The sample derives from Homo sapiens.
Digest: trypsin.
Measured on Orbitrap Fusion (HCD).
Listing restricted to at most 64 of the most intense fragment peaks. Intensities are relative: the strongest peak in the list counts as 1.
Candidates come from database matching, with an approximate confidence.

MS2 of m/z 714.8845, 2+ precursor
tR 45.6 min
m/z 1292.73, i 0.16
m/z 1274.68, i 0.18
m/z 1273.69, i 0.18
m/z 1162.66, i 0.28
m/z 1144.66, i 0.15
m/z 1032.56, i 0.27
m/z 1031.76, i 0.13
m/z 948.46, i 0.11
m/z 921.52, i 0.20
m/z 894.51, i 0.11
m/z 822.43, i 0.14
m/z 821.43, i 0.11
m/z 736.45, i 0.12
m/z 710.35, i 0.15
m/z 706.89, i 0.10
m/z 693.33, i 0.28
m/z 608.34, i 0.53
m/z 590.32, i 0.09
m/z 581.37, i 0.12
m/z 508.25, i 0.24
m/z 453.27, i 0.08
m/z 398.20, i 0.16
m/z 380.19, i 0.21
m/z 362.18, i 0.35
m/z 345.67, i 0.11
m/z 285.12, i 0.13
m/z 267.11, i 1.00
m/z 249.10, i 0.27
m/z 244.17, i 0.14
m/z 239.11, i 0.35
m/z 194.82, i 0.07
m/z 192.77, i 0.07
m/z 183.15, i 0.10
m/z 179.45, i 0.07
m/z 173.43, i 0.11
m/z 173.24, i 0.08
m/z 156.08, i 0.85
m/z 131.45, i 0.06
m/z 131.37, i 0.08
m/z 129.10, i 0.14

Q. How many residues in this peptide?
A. Residue count: 12.

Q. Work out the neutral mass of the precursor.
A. 1427.754 Da = 2 × (m/z − 1.00728).

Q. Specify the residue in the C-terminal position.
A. That is histidine (H).

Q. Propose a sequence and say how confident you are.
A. {"HELQGQKPLLEH": 0.99}

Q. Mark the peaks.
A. 156.08 = y1, 239.11 = a2, 249.10 = b2-H2O, 267.11 = b2, 285.12 = y2, 362.18 = b3-H2O, 380.19 = b3, 398.20 = y3, 508.25 = b4, 590.32 = y5-H2O, 608.34 = y5, 693.33 = b6, 736.45 = y6, 821.43 = b7, 921.52 = y8, 1032.56 = y9-NH3, 1144.66 = b10, 1162.66 = y10, 1273.69 = b11, 1274.68 = y11-NH3

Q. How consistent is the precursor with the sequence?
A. Referenced to the computed m/z of 714.8833, the error is +1.6 ppm.